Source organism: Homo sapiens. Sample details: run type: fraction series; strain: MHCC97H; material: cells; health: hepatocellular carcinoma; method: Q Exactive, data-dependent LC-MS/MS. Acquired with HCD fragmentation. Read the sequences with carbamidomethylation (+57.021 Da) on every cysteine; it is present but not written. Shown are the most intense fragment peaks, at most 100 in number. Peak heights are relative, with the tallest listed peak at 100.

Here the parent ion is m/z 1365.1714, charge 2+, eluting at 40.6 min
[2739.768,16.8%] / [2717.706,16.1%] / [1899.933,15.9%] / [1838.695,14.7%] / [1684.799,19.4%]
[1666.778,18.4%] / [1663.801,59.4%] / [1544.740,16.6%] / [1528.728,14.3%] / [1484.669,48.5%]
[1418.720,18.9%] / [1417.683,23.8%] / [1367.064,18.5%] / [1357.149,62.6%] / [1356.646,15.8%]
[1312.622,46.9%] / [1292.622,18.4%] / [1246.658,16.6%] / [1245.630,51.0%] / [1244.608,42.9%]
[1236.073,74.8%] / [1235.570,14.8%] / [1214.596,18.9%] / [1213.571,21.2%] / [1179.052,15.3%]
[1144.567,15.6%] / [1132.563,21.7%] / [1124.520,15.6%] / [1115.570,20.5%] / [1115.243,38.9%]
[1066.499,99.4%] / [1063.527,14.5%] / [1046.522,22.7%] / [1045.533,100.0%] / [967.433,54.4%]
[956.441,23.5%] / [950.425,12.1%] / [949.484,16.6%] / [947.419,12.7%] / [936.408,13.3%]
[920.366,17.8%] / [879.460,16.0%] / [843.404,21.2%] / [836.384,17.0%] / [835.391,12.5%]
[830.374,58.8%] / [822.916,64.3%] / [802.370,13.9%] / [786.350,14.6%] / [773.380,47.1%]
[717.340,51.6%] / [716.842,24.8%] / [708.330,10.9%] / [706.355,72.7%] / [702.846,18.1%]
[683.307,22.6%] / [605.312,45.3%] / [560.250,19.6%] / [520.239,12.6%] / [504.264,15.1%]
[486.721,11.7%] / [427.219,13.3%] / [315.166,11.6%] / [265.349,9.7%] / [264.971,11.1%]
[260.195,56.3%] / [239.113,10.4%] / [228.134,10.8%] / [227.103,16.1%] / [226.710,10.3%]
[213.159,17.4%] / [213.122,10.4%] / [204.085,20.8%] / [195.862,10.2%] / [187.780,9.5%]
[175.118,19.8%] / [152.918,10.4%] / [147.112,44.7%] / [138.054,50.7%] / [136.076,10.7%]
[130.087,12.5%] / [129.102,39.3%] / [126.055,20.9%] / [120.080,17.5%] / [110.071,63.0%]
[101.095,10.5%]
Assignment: KDTSNHFHVFVGDLSPEITTEDIK - 0.99
Chemical formula: C121H185N31O41; Precursor error: -2.3 ppm; Share of listed intensity explained: 42%; Protein: Nucleolysin TIAR (TIAL1, Q01085); Residues: 91-114; Species: Homo sapiens; Neutral mass: 2728.328 Da
Fragment ions: Imm-H (110.071); Imm-F (120.080); y1-18 (129.102); y1-17 (130.087); y1 (147.112); b2-17 (227.103); y2 (260.195); internal-LSPE (427.219); y4 (504.264); y5 (605.312); b6 (683.307); y6 (706.355); b7 (830.374); b8 (967.433); y9 (1045.533); b9 (1066.499); y10 (1132.563); b10 (1213.571); b22^2+ (1235.570); b11 (1312.622); p-17^2+ (1356.646); y13 (1417.683); b13 (1484.669); b15-18 (1666.778); b15 (1684.799)